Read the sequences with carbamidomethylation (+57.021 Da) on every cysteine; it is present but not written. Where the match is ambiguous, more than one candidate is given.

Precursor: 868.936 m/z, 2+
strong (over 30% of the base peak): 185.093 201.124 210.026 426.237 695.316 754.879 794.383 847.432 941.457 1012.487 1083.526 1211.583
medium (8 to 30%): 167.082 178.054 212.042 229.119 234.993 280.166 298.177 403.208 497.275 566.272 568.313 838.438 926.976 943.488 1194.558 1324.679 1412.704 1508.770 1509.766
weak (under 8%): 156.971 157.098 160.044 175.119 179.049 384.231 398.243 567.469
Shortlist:
#1 VEPSLQAAFVEYGGNR (99%)
PTMs: none
Matched intensity: 77%
Bond coverage: 11 of 15
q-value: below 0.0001
Ion assignments: internal PS-CO at 157.098, internal PS-H2O at 167.082, y1 at 175.119, internal PS at 185.093, a2 at 201.124, b2 at 229.119, a3 at 298.177, y4 at 403.208, internal PSLQ at 426.237, internal PSLQA at 497.275, y5 at 566.272, internal PSLQAA at 568.313, y6 at 695.316, y14^2+ at 754.879, y7 at 794.383, y8 at 941.457, b9 at 943.488, y9 at 1012.487, y10 at 1083.526, y11-NH3 at 1194.558, y11 at 1211.583, y12 at 1324.679, y14 at 1508.770, y14 13C at 1509.766

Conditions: Cleavage enzyme: trypsin. Data acquired on Q Exactive.